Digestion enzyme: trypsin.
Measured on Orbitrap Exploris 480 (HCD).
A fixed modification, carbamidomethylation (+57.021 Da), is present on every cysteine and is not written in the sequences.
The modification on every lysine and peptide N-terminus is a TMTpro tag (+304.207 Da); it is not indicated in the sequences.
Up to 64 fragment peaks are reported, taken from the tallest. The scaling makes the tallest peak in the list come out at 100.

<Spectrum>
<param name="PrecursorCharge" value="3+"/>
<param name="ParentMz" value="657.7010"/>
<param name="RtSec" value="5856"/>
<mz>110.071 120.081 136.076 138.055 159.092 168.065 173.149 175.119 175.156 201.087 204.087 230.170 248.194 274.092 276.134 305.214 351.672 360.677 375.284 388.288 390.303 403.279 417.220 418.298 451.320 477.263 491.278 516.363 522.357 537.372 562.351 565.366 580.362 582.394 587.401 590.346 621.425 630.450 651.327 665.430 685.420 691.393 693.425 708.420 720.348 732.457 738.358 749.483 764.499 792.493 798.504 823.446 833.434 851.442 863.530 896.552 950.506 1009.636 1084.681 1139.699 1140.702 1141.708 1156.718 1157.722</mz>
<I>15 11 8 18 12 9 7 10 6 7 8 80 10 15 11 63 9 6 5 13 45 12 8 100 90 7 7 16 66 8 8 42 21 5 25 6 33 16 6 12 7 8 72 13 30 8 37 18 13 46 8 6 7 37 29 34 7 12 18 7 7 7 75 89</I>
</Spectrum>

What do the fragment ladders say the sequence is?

Since the precursor at m/z 657.7010 has charge 3+, its neutral mass is 1970.081 Da.

The y ladder begins at 19.018 (water plus a proton) and is read from the C-terminus:
y1 451.320: +432.302 = K(+304.21)
y2 580.362: +129.042 = E
y3 708.420: +128.058 = Q
Last y ion to MH+: 1262.67 = residues not identified by this step

For the b series, read from the N-terminus and start from a proton (1.007):
b2 477.263: +476.256 = perhaps D + G, after taking off the terminal +304.21 (order unknown)
b4 651.327: +174.064 = maybe S + S
b5 738.358: +87.031 = S
b6 851.442: +113.084 = L/I
b7 950.506: +99.064 = V

Given the precursor mass, the b ion at 950.506 and the y ion at 708.420 break bonds that are 313.17 apart: residues not identified by this step

Putting the steps together: <gap 476.256><gap 174.064>SLV<gap 313.17>QEK. This is not a full sequence. Leu and Ile weigh the same, so both are written L.

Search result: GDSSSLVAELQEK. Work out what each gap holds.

The gap of 476.256 is [+304.2071]-GD, calculated 476.256.
The gap of 174.064 is SS, calculated 174.064.
The gap of 313.17 is AEL, calculated 313.164.
The whole peptide comes to 1970.082 Da, against 1970.081 measured.

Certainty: 0.99
Assignments: intact tag = 305.214; y1 = 451.320; b2 = 477.263; y2-H2O = 562.351; y2 = 580.362; b4 = 651.327; y3-NH3 = 691.393; y3 = 708.420; b5-H2O = 720.348; b5 = 738.358; a6 = 823.446; b6-H2O = 833.434; b6 = 851.442; b7 = 950.506